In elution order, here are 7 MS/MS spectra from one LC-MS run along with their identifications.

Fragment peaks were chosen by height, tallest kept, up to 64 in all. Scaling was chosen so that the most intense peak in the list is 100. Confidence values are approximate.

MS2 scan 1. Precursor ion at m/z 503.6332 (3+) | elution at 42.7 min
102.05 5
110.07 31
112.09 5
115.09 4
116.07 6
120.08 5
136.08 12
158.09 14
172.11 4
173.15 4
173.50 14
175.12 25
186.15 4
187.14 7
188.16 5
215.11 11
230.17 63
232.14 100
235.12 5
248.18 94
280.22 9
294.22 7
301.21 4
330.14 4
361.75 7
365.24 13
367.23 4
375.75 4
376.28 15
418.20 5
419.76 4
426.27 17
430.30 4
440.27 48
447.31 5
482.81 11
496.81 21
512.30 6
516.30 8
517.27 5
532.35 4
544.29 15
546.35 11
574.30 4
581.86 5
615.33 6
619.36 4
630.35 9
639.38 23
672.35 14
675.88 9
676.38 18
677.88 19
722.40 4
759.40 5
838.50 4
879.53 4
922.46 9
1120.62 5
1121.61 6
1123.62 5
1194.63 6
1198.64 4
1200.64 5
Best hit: [+229.1629]-K[+229.1629]YEIVADGR
ID confidence: secure
Alternatives: none close
Ions assigned: y1 (175.12); y2 (232.14); y4 (418.20); y5 (517.27); y6 (630.35); y7 (759.40); y8 (922.46); b1^2 (294.22); b2^2 (375.75); b3 (879.53); b3^2 (440.27); b4^2 (496.81); b5^2 (546.35); b6^2 (581.86); b7^2 (639.38); y1-NH3 (158.09); y2-NH3 (215.11); y3-NH3 (330.14); Imm-E (102.05); Imm-R-NH3 (112.09); Imm-Y (136.08); intact tag (230.17)

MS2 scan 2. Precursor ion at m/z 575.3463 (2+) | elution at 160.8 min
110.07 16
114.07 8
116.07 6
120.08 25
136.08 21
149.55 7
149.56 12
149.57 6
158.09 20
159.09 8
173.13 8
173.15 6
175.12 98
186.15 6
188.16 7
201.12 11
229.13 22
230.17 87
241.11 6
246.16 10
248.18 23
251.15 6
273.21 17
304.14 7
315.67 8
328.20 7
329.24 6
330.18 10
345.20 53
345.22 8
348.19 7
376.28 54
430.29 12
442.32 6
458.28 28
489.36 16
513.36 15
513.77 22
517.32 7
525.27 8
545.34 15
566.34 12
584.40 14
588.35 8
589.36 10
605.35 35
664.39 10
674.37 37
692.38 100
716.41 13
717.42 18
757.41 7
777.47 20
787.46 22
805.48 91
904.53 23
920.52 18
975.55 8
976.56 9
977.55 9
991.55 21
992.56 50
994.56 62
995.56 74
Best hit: [+229.1629]-DLFSLVAR
ID confidence: secure
Alternatives: none close
Ions assigned: y1 (175.12); y2 (246.16); y3 (345.22); y5 (545.34); b1 (345.20); b2 (458.28); b3 (605.35); b4 (692.38); b6 (904.53); y1-NH3 (158.09); y2-NH3 (229.13); y3-NH3 (328.20); b4-H2O (674.37); b5-H2O (787.46); a2 (430.29); a4 (664.39); precursor-H2O^2 (566.34); internal-SL-CO (173.13); internal-SL (201.12); internal-LFS-H2O (330.18); internal-LFS (348.19); Imm-F (120.08); intact tag (230.17)

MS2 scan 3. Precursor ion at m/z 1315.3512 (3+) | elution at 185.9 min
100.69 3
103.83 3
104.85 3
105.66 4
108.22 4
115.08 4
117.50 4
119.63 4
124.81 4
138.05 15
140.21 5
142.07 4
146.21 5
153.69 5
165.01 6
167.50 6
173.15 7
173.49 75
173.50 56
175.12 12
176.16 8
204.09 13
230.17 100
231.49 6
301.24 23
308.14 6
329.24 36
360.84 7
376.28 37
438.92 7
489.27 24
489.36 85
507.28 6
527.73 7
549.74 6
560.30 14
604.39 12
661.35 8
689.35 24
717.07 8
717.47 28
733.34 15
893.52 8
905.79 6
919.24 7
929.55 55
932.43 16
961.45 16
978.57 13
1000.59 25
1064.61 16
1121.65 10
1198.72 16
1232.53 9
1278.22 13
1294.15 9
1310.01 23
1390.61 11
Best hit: [+229.1629]-VC[+57.0215]AENENGEGTPSEITAVAK[+229.1629]DDVVAPDLDLK[+229.1629]
ID confidence: secure
Alternatives: none close
Ions assigned: y1 (376.28); y2 (489.36); y3 (604.39); y4 (717.47); y6 (929.55); y7 (1000.59); y9 (1198.72); y12^2 (893.52); y14^2 (978.57); y16^2 (1064.61); b1 (329.24); b2 (489.27); b3 (560.30); b4 (689.35); b6 (932.43); b9 (1232.53); b11 (1390.61); a1 (301.24); a4 (661.35); intact tag (230.17)

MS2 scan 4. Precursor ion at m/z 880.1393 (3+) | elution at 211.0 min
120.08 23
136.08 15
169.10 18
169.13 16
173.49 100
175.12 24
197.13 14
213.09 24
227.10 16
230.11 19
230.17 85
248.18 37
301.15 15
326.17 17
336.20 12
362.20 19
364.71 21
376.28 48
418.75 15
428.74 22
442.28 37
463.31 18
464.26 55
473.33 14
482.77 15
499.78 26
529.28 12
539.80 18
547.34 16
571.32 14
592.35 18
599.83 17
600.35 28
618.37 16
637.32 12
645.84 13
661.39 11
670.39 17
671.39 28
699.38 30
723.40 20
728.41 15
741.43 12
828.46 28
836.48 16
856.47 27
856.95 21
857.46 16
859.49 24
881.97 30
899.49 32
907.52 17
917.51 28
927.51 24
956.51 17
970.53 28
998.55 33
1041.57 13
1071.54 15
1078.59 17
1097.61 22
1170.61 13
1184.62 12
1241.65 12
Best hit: [+229.1629]-AVAEAGQAAVTQAAEAAASAVEPVAR
ID confidence: secure
Alternatives: none close
Ions assigned: y1 (175.12); y4 (442.28); y5 (571.32); y6 (670.39); y7 (741.43); y8 (828.46); y9 (899.49); y10 (970.53); y11 (1041.57); y12 (1170.61); y13 (1241.65); b4 (600.35); b5 (671.39); b6 (728.41); b7 (856.47); b8 (927.51); b9 (998.55); b10 (1097.61); internal-AAS (230.11); internal-TQA (301.15); internal-VEP (326.17); intact tag (230.17)

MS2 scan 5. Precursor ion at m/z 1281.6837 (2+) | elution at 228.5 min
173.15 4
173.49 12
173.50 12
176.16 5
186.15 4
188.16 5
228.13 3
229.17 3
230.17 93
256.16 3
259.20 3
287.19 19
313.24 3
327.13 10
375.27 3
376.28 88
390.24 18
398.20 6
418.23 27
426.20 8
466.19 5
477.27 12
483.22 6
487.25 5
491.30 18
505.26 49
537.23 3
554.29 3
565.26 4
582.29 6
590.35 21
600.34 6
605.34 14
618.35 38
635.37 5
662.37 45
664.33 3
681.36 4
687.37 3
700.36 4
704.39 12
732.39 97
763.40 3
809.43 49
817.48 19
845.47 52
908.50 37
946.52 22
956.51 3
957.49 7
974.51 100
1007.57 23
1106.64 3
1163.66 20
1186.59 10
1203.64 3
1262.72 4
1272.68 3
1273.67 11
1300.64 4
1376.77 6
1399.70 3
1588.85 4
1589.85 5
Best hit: [+229.1629]-GMSLNLEPDNVGVVVFGNDK[+229.1629]
ID confidence: secure
Alternatives: none close
Ions assigned: y1 (376.28); y2 (491.30); y3 (605.34); y4 (662.37); y5 (809.43); y6 (908.50); y7 (1007.57); y8 (1106.64); y9 (1163.66); y10 (1262.72); y11 (1376.77); y13 (1588.85); b1 (287.19); b2 (418.23); b3 (505.26); b4 (618.35); b5 (732.39); b6 (845.47); b7 (974.51); b9 (1186.59); b10 (1300.64); b11 (1399.70); b3-H2O (487.25); b4-H2O (600.34); b7-H2O (956.51); b7-NH3 (957.49); a1 (259.20); a2 (390.24); a3 (477.27); a4 (590.35); a5 (704.39); a6 (817.48); a7 (946.52); precursor-H2O^2 (1272.68); internal-LN (228.13); internal-VGV (256.16); internal-PDN (327.13); internal-PDNV (426.20); internal-PDNVG (483.22); internal-PDNVGV (582.29); intact tag (230.17); y13 M+1 (1589.85)

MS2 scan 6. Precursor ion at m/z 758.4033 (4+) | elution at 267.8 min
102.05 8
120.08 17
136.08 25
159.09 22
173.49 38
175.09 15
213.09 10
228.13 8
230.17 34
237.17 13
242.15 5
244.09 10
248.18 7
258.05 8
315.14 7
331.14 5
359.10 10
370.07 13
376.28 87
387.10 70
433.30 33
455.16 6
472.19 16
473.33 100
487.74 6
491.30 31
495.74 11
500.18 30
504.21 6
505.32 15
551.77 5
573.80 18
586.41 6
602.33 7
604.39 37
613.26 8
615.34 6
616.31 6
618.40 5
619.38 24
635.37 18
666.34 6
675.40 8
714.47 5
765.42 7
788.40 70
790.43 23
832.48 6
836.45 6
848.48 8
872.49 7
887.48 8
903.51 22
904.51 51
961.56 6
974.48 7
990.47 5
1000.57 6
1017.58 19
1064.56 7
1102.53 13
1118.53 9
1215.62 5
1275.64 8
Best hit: [+229.1629]-FQGLDLNEELYLGGYPDYGAIPK[+229.1629]
ID confidence: probable
Alternatives: none close
Ions assigned: y1 (376.28); y2 (473.33); y2^2 (237.17); y3 (586.41); y5 (714.47); b4 (675.40); b5 (790.43); b6 (903.51); b9 (1275.64); internal-LGG (228.13); internal-GAI (242.15); internal-PDYGA (504.21); Imm-E (102.05); Imm-F (120.08); Imm-Y (136.08); intact tag (230.17)

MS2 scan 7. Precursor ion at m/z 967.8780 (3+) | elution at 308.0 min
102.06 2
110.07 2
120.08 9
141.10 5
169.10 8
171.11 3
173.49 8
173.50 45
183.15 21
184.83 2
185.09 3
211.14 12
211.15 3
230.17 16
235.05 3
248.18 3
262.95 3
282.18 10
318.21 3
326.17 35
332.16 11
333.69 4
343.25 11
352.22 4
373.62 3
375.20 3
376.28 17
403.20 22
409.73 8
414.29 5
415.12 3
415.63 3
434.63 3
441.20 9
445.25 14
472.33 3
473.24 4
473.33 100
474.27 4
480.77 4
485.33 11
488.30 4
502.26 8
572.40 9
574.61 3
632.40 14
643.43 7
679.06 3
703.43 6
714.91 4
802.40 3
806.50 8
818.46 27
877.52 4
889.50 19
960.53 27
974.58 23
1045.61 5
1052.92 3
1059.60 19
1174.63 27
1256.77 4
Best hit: [+229.1629]-IAAFADAAVDPIDFPIAPAYAVPK[+229.1629]
ID confidence: secure
Alternatives: none close
Ions assigned: y1 (376.28); y2 (473.33); y3 (572.40); y4 (643.43); y5 (806.50); y7 (974.58); y8 (1045.61); b1 (343.25); b2 (414.29); b3 (485.33); b4 (632.40); b5 (703.43); b6 (818.46); b7 (889.50); b8 (960.53); b9 (1059.60); b10 (1174.63); internal-AP-CO (141.10); internal-AP (169.10); internal-AV (171.11); internal-PI-CO (183.15); internal-PI (211.14); internal-PIA (282.18); internal-DPI (326.17); internal-PAY (332.16); internal-APAY (403.20); internal-DPID (441.20); internal-PIDF (473.24); internal-PAYAV (502.26); Imm-F (120.08); intact tag (230.17)

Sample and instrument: Biological source: Sus scrofa domesticus. The study asks how low cumulative doses of doxorubicin affect the myocardium of pigs with pre-existing left ventricular pressure overload from aortic banding. Sixteen pigs were split into control, doxorubicin, banding and banding plus doxorubicin groups, and the heart tissue was analysed by TMT10plex quantitative proteomics, with groups mixed within each multiplex run. Myocardial proteins were digested with trypsin on 30K filters and labelled with TMT10plex. Peptides were separated on a 50 cm C18 nano-column with a 300 min gradient and analysed on an Orbitrap Fusion by DDA with HCD fragmentation. The sample: strain: Large White; material: myocardial tissue. Digestion: trypsin. For these measurements the instrument was Orbitrap Fusion and fragmentation was done by HCD.